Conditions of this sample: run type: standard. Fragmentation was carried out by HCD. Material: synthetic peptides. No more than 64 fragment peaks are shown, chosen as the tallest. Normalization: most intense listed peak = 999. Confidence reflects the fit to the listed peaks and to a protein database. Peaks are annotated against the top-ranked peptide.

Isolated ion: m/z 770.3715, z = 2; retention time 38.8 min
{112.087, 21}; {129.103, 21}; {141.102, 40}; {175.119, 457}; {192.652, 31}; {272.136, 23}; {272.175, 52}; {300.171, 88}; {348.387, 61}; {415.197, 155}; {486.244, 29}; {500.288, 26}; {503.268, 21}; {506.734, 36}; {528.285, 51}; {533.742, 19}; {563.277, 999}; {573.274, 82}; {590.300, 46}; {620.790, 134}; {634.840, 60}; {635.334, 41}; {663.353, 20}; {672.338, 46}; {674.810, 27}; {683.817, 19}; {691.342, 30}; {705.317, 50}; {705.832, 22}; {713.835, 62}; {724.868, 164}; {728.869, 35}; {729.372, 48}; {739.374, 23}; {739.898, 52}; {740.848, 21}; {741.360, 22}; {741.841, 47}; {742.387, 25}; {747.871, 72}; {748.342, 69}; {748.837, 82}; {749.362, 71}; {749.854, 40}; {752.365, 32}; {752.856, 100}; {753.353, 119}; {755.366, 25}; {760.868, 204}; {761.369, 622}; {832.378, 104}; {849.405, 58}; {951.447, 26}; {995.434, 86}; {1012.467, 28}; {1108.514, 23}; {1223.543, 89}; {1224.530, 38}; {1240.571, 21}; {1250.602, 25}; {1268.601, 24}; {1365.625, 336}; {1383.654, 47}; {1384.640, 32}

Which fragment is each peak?
112.087 [Imm-R-NH3]; 175.119 [y1]; 272.136 [y2-H2O]; 272.175 [a2]; 300.171 [b2]; 415.197 [b3]; 486.244 [y4-NH3]; 500.288 [a4]; 503.268 [y4]; 506.734 [y8^2]; 528.285 [b4]; 563.277 [y9^2]; 573.274 [y5-NH3]; 590.300 [y5]; 620.790 [y10^2]; 663.353 [a5]; 672.338 [y6-NH3]; 674.810 [b11-NH3^2]; 691.342 [b5]; 705.317 [y11-NH3^2]; 713.835 [y11^2]; 761.369 [prec-H2O^2]; 832.378 [y7-NH3]; 849.405 [y7]; 995.434 [y8-NH3]; 1012.467 [y8]; 1108.514 [y9-NH3]; 1223.543 [y10-NH3]; 1240.571 [y10]; 1250.602 [b10]; 1365.625 [b11]

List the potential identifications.
LWDLYC(+57.02)VSGRDR [99%]

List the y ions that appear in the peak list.
y1, y4, y5, y7, y8, y9, y10 and y11.

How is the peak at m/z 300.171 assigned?
m/z 300.171 is b2: the first 2 residues (LW), charge 1+.

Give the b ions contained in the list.
b2, b3, b4, b5, b10 and b11.